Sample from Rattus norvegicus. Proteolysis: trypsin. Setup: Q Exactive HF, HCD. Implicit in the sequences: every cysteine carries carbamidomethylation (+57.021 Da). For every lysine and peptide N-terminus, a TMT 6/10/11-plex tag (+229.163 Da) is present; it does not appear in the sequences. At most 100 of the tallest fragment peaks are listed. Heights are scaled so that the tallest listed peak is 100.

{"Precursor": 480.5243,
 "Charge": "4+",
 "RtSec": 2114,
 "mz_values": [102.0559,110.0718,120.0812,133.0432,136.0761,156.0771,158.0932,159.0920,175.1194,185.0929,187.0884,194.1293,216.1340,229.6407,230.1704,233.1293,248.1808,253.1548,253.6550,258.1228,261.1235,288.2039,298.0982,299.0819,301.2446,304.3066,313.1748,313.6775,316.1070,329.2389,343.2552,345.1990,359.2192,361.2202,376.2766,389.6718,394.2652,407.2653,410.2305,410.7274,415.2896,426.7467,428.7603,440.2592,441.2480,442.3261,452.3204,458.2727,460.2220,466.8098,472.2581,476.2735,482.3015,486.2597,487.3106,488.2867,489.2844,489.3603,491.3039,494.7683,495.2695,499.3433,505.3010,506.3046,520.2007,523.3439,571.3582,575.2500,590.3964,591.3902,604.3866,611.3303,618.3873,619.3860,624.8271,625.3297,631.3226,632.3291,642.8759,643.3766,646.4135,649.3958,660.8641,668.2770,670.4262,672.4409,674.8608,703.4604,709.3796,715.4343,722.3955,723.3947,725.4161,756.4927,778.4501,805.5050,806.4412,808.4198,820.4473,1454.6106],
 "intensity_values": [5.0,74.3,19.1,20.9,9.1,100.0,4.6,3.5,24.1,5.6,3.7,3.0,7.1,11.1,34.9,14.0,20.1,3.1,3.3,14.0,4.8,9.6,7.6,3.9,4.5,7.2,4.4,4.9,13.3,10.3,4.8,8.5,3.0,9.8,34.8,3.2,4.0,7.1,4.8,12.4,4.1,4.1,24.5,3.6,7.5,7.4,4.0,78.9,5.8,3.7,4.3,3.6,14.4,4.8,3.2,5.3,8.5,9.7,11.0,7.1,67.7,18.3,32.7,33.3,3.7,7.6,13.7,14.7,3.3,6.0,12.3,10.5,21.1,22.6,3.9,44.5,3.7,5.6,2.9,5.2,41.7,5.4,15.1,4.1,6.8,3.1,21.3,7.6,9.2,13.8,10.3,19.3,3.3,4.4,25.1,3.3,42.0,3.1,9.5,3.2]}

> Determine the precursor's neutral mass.
Applying (m/z − 1.00728) × 4 yields 1918.068 Da.

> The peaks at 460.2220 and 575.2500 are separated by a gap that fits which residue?
Subtraction gives 115.0280, which matches the residue mass of asparagine (N) with deamidation (115.0269).

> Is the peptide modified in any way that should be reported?
Yes. Mods: deamidation on N3.

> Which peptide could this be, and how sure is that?
DDN[Deamidated]GKPYVLPSVR
Reliability: 99%

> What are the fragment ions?
immonium Y 136.0761
y(1)-NH3 158.0932
y(1) 175.1194
y(4)++ 229.6407
tag ion 230.1704
b(1) 345.1990
y(3) 361.2202
y(4)-H2O 440.2592
y(4)-NH3 441.2480
y(4) 458.2727
b(2) 460.2220
b(5)-H2O++ 486.2597
b(5)++ 495.2695
y(5) 571.3582
b(3) 575.2500
KPY internal 618.3873
b(7)++ 625.3297
y(6) 670.4262
b(8)++ 674.8608
b(9)-H2O++ 722.3955

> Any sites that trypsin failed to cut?
None were missed.